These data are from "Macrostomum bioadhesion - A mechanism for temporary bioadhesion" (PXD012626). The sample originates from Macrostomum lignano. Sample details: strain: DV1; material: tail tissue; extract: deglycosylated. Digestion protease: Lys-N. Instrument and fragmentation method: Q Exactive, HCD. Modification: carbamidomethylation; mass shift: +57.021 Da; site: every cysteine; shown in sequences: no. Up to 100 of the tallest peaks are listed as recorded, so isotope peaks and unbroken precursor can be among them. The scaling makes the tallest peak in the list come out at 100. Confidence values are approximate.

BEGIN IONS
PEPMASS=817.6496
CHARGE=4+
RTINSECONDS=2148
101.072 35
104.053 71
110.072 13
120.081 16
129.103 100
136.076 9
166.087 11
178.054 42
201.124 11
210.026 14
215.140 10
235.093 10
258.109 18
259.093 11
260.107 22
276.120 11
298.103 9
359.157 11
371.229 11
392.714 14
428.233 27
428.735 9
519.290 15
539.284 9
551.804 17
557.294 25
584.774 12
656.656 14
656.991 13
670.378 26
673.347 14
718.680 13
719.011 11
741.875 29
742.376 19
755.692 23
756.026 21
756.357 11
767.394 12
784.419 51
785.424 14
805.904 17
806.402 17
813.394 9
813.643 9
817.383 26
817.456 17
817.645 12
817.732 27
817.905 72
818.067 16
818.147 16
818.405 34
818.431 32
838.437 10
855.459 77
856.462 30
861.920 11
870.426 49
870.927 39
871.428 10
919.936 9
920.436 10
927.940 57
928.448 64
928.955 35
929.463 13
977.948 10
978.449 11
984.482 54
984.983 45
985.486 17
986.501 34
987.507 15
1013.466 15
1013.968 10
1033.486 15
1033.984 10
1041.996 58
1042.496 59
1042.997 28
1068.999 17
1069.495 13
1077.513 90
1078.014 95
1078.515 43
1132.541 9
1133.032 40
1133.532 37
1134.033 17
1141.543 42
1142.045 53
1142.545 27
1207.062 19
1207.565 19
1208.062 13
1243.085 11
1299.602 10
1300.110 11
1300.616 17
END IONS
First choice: KLEADINAMQADLDEQHNEVRQAEERSK, probability 99%
Modifications: none
Matched intensity: 81%
Cleavages seen: 17 of 27
Stretches of unproven order: K1-E3, A4-D5, N18-E19, R21-E24, E25-K28
Peak identities: 129.103: y1-H2O+; 1078.014: y18++ isotope; 1077.513: y18++; 855.459: b8+; 104.053: M immonium; 928.448: y15++ isotope; 1042.496: y17++ isotope; 1041.996: y17++; 927.940: y15++; 984.482: y16++; 1142.045: y19++ isotope; 784.419: b7+; 870.426: y14++; 984.983: y16++ isotope; 1078.515: y18++ 2nd isotope; 1141.543: y19++; 1133.032: b20++; 870.927: y14++ isotope; 1133.532: b20++ isotope; 928.955: y15++ 2nd isotope; 101.072: Q immonium; 986.501: b9+; 856.462: b8+ isotope; 741.875: y12++; 1042.997: y17++ 2nd isotope; 428.233: b8++; 1142.545: y19++ 2nd isotope; 670.378: b6+; 557.294: b5+; 755.692: b20+++; 260.107: internal-MQ; 756.026: b20+++ isotope; 742.376: y12++ isotope; 1207.062: y20++; 1207.565: y20++ isotope; 258.109: internal-EQ; 985.486: y16++ 2nd isotope; 551.804: y9++; 805.904: y13++; 806.402: y13++ isotope; 1300.616: y22++ 2nd isotope; 1068.999: y18-NH3++; 1134.033: b20++ 2nd isotope; 987.507: b9+ isotope; 1033.486: y17-NH3++; 519.290: y4+; 785.424: b7+ isotope; 673.347: y11++; 392.714: b7++; 656.656: y16+++; 656.991: y16+++ isotope; 718.680: y18+++; 1069.495: y18-NH3++ isotope; 110.072: H immonium; 929.463: y15++ 3rd isotope; 1208.062: y20++ 2nd isotope; 817.645: parent++++; 767.394: b7-NH3+; 756.357: b20+++ 2nd isotope; 371.229: b3+; 861.920: y14-NH3++; 259.093: internal-EE; 719.011: y18+++ isotope; 1300.110: y22++ isotope; 871.428: y14++ 2nd isotope; 1299.602: y22++; 838.437: b8-NH3+; 1033.984: y17-NH3++ isotope; 1132.541: y19-H2O++; 813.643: parent-NH3++++ isotope; 428.735: b8++ isotope; 539.284: b5-H2O+; 813.394: parent-NH3++++